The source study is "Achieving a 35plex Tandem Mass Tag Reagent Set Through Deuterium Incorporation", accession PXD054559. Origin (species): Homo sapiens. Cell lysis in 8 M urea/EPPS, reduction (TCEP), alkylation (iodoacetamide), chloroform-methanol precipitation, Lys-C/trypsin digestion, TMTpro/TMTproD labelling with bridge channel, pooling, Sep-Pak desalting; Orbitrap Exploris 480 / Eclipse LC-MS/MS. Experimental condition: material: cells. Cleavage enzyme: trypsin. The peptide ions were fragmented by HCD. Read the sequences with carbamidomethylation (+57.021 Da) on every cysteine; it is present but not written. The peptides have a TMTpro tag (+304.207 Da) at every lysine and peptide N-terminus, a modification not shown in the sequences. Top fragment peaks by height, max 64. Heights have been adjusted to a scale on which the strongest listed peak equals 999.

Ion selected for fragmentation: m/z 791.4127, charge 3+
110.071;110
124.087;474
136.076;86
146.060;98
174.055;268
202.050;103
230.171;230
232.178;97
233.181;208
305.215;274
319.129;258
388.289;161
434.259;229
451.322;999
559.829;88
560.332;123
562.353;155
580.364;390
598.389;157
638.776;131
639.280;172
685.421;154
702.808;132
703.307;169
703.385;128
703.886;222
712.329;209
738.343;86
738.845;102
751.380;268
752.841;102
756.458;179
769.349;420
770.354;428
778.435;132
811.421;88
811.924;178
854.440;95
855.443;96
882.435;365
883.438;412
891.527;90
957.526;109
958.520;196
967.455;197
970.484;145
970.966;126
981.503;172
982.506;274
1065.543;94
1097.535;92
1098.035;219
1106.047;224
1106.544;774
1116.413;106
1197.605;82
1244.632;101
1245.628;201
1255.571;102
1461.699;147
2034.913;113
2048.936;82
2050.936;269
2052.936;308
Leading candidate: no confident match
Observed mass: 2371.216 Da